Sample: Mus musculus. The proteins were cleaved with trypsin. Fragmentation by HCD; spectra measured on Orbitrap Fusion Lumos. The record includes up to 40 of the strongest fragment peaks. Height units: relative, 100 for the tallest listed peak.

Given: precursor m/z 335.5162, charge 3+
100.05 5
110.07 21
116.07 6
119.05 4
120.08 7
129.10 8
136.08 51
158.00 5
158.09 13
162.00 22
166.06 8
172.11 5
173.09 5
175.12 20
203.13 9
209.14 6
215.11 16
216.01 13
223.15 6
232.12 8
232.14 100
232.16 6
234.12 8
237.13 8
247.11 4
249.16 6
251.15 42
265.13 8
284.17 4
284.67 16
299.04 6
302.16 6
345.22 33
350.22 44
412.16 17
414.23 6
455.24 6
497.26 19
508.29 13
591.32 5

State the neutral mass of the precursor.
Take the m/z, subtract 1.00728, multiply what remains by 3, and you get 1003.527 Da.

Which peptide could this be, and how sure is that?
LHVM[+15.9949]YIGR (0.99)

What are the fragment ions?
175.12 = y1 | 232.14 = y2 | 345.22 = y3 | 508.29 = y4 | 251.15 = b2 | 350.22 = b3 | 497.26 = b4 | 158.09 = y1-NH3 | 215.11 = y2-NH3 | 591.32 = y5-CH4SO | 223.15 = a2 | 209.14 = HV-CO internal | 237.13 = HV internal | 247.11 = VM[+15.9949] internal | 110.07 = imm H | 136.08 = imm Y

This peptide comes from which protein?
Titin (Ttn, A2ASS6), residues 32437 to 32444.

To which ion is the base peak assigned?
The ion y2 accounts for m/z 232.14: the last 2 residues (GR), charge 1+.

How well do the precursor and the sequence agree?
The theoretical value, m/z 335.5164, yields a relative error of -0.5 ppm.

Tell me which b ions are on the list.
b2, b3 and b4.